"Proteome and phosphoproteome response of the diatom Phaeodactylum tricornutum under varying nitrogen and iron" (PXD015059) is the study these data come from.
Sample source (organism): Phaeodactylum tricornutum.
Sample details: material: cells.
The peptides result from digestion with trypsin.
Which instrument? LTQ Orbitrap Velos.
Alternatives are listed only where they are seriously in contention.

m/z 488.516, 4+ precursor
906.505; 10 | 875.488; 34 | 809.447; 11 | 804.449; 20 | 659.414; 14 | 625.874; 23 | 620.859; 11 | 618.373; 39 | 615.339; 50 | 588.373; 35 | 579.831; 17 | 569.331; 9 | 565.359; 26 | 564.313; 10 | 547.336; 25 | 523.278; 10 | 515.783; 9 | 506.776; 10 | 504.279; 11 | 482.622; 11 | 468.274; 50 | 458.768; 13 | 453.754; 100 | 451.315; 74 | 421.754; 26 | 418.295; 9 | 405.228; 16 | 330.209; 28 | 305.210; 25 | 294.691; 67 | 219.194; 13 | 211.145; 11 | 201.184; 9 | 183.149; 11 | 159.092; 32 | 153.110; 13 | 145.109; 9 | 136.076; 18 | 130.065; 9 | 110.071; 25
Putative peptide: [iTRAQ8plex]-YFLSETPPM[Oxidation]GGK[iTRAQ8plex], probability 99%
Mods: an iTRAQ 8-plex tag on the N-terminus, oxidation on M9 and an iTRAQ 8-plex tag on K12
Elemental formula: C75[13C]14H139N19[15N]2O25S
Bond coverage: 7 of 11
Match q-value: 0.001
Organism: Phaeodactylum tricornutum
Precursor neutral mass: 1950.035 Da
Stretches of unproven order: L3-E5, P8-M9
Explained peaks: {"451.32": "y_1", "565.36": "y_3", "809.45": "y_5", "405.23": "y_5^2", "906.51": "y_6", "453.75": "y_6^2", "504.28": "y_7^2", "468.27": "b_1", "615.34": "b_2", "421.75": "y_6-64^2", "136.08": "Imm-Y", "305.21": "tag ion"}